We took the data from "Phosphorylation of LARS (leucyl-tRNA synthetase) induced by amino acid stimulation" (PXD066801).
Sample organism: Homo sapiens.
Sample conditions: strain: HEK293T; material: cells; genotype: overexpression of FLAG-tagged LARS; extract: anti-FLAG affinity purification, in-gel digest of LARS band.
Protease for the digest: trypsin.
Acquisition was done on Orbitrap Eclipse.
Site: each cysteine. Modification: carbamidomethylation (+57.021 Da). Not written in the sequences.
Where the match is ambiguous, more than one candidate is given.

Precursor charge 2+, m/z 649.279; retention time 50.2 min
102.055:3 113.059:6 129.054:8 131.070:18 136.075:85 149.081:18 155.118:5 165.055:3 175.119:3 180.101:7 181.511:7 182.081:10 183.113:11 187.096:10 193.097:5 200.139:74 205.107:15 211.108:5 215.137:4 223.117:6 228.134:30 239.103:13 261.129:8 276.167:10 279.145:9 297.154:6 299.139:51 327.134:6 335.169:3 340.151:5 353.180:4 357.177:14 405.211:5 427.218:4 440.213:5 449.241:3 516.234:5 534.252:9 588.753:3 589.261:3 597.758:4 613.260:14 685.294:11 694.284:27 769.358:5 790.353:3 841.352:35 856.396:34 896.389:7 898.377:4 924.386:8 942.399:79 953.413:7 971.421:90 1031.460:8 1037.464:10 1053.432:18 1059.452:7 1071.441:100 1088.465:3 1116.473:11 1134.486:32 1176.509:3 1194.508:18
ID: YYDSRPGGYGY [confident, 99%]
Modified residues: none
Monoisotopic mass: 1296.5411 Da
Explained intensity: 38%
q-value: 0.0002
Source protein: RNA-binding protein 3 (RBM3, P98179)
Location: 117-127
Protein's organism: Homo sapiens
Precursor neutral mass: 1296.543 Da
Cleavage: one end was not made by the enzyme
Residues the ladder does not order: P6-G8
Peak identities: [(182.081, "y1"), (239.103, "y2"), (613.260, "y6"), (769.358, "y7"), (856.396, "y8"), (971.421, "y9"), (1134.486, "y10"), (327.134, "b2"), (685.294, "b5"), (896.389, "b8"), (1059.452, "b9"), (1116.473, "b10"), (953.413, "y9-H2O"), (299.139, "a2"), (1031.460, "a9"), (136.075, "imm Y")]